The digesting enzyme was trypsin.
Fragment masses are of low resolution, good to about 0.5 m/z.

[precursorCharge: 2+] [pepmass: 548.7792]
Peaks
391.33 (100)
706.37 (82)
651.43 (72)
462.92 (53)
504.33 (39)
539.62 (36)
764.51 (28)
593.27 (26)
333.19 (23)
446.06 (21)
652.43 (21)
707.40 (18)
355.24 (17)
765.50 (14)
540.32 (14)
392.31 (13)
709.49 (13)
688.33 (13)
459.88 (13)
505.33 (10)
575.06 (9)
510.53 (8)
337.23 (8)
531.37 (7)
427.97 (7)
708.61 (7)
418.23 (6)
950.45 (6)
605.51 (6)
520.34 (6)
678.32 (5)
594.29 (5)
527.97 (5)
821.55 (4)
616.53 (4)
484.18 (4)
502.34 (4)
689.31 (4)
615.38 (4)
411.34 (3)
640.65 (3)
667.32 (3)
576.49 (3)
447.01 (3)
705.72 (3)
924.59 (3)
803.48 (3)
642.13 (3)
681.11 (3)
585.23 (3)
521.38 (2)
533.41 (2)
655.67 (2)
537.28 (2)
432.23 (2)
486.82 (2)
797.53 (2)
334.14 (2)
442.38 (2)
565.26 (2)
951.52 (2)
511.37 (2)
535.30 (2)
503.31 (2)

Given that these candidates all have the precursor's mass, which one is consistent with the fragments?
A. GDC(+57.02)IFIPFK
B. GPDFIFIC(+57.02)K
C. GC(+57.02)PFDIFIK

A.

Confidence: near certain
Peak identities: y3 (391.33), y4 (504.33), y5 (651.43), y6 (764.51), y7 (924.59), y7²⁺ (462.92), b3 (333.19), b4 (446.06), b5 (593.27), b6 (706.37), b7 (803.48), b8 (950.45), b6-H2O (688.33), a4 (418.23), a5 (565.26), a6 (678.32), parent-H2O²⁺ (539.62), y3+i (392.31), b4+i (447.01), y4+i (505.33), b5+i (594.29), y5+i (652.43), b6-H2O+i (689.31), b6+i (707.40), y6+i (765.50), b8+i (951.52)